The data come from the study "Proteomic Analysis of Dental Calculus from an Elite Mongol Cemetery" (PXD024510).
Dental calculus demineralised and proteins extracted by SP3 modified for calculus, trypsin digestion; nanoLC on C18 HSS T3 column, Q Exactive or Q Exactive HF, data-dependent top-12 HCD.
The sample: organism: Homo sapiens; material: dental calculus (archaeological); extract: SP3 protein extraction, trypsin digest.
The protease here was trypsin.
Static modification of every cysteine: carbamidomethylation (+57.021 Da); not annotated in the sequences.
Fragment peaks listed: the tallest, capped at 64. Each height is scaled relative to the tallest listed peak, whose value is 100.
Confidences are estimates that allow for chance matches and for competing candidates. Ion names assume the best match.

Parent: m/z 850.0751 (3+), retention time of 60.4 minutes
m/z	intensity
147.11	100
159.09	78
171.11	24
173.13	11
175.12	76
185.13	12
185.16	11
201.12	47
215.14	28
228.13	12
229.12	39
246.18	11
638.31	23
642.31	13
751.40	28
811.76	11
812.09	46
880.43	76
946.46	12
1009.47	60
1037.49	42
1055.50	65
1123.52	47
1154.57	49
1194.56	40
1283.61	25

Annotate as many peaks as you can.
147.11 y1 +K | 246.18 y2 +V | 638.31 y5 +DNY | 751.40 y6 +L | 880.43 y7 +Q[Deamidated] | 1009.47 y8 +E | 1123.52 y9 +N | 1194.56 y10 +A | 1055.50 b10 | 1154.57 b11 +V | 1283.61 b12 +E | 642.31 b12^2 | 1037.49 b10-H2O | 173.13 TV-CO internal | 201.12 TV internal | 229.12 VE internal | 159.09 W immonium

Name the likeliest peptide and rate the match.
GMWGPRPTATVEAANEQ[Deamidated]LDNYVK, 95%

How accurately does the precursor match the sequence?
Against the calculated m/z of 850.0761, the error is -1.1 ppm.

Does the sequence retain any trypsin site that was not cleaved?
No missed cleavages.

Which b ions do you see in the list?
b10, b11 and b12.